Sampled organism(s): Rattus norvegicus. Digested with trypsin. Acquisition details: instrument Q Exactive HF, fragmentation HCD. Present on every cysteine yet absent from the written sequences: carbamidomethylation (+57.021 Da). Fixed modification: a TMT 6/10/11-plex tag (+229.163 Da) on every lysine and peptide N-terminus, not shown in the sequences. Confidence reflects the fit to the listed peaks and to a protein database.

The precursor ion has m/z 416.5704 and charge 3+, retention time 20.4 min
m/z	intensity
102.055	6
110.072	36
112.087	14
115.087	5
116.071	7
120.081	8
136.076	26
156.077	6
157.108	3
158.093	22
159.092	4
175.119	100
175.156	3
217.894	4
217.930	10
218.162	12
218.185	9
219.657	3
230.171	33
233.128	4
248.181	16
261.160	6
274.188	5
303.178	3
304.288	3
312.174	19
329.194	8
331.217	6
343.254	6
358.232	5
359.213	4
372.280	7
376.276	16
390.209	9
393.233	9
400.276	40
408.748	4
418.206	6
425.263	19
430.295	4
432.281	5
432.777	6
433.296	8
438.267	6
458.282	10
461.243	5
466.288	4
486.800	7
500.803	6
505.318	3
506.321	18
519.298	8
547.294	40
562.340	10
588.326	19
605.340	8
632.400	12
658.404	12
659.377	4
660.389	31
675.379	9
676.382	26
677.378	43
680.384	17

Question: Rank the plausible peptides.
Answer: TSEIYIHR
Match confidence: secure
Other contenders: none close

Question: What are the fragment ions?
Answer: 175.119 y1, 425.263 y3, 588.326 y4, 331.217 b1, 547.294 b3, 157.108 y1-H2O, 158.093 y1-NH3, 519.298 a3, 102.055 imm E, 110.072 imm H, 112.087 imm R-NH3, 136.076 imm Y, 230.171 whole tag

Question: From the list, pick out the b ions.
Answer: b1 and b3.

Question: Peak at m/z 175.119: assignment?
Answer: The peak at m/z 175.119 is the ion y1, which here means the last residue (R), charge 1+.

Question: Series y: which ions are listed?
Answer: y1, y3 and y4.